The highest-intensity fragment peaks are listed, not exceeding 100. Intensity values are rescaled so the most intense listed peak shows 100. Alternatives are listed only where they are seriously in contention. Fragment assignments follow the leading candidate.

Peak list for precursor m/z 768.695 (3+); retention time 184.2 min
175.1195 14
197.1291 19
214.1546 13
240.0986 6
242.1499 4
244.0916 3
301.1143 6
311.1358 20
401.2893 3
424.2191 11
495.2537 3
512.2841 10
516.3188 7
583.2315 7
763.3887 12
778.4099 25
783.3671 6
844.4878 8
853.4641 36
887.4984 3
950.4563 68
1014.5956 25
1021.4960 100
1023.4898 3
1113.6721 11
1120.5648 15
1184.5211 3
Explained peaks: y1 +R 175.12, y3 +LI 401.29, y4 +D 516.32, y6 +FD 778.41, y8 +GD 950.46, y9 +A 1021.50, y10 +V 1120.56, b5 512.28, b11 1184.52, b2-NH3 240.10, b3-NH3 311.14, b4-NH3 424.22, b5-NH3 495.25, internal DQ 244.09, internal QGD 301.11
Top candidate: QQALADEQGDQVAGDFDDLIR [strong]
Chemical formula: C96H150N28O38; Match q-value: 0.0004; Taxon: Pseudomonas putida; Measured neutral mass: 2303.063 Da; Residues the ladder does not order: Q1-A5, D6-Q11, G14-D15, F16-D17

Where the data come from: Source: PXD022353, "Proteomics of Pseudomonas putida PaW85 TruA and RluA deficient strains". Taxon: Pseudomonas putida KT2440. The sample: strain: PaW85 (KT2440 isogenic); material: whole cells; genotype: rluA deletion; medium: M9 glucose + casamino acids; time: mid-log phase. Enzyme used for proteolysis: trypsin. For these measurements the instrument was LTQ Orbitrap XL.